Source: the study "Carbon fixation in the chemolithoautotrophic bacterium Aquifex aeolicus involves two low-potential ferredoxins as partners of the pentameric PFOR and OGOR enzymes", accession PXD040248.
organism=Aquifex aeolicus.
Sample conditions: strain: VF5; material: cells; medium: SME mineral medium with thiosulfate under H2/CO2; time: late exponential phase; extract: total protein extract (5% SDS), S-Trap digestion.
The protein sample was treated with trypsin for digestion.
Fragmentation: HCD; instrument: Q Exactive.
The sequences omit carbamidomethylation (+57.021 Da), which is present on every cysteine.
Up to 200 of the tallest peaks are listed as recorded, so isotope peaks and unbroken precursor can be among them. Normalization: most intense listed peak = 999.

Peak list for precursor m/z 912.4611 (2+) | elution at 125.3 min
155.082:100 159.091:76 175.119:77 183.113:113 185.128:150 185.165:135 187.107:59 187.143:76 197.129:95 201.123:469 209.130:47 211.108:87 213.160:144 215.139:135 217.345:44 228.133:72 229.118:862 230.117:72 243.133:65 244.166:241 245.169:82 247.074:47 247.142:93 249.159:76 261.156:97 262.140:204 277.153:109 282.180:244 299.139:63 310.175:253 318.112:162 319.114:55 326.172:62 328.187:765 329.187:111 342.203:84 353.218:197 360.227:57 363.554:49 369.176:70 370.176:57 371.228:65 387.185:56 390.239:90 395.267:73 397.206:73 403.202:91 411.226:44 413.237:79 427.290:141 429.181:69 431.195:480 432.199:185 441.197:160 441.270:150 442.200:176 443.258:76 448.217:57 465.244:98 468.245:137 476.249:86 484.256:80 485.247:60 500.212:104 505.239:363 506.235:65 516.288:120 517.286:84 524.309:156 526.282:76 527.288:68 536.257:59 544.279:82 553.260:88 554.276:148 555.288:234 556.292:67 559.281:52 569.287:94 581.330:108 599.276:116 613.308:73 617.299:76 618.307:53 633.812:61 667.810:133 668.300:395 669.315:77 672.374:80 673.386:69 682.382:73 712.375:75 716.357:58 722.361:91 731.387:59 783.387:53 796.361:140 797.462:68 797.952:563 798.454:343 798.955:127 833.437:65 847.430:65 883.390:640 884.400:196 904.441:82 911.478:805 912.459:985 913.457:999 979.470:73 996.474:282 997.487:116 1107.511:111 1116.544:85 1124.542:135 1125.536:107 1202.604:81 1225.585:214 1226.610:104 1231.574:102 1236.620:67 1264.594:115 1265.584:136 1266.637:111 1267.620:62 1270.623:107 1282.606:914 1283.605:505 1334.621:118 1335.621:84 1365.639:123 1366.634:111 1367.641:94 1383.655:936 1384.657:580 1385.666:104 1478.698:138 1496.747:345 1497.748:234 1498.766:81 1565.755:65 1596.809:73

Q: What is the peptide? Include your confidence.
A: EVVLTGTQLSQYGWDK
Probability correct: 0.99

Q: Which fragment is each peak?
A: 159.09 immonium W, 185.17 internal VL-CO, 187.14 internal LT-CO, 197.13 internal LT-H2O, 201.12 a2, 211.11 b2-H2O, 213.16 internal VL, 215.14 internal LT, 229.12 b2, 262.14 y2, 310.18 b3-H2O, 328.19 b3, 329.19 b3 M+1, 371.23 internal VLTG, 431.20 y3-NH3, 432.20 y3-NH3 M+1, 441.27 b4, 448.22 y3, 505.24 y4, 524.31 b5-H2O, 581.33 b6-H2O, 668.30 y5, 682.38 b7-H2O, 796.36 y6, 883.39 y7, 884.40 y7 M+1, 912.46 precursor 2+, 996.47 y8, 1107.51 y9-NH3, 1124.54 y9, 1125.54 y9 M+1, 1225.59 y10, 1264.59 y11-H2O, 1265.58 y11-NH3, 1282.61 y11, 1283.61 y11 M+1, 1365.64 y12-H2O, 1366.63 y12-H2O M+1, 1367.64 y12-H2O M+2, 1383.66 y12, 1384.66 y12 M+1, 1385.67 y12 M+2, 1496.75 y13, 1497.75 y13 M+1

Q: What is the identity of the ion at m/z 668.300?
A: Peak at m/z 668.300, assigned y5: the last 5 residues (YGWDK), charge 1+.

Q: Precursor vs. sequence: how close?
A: m/z calculated: 912.4623. Resulting error: -1.4 ppm.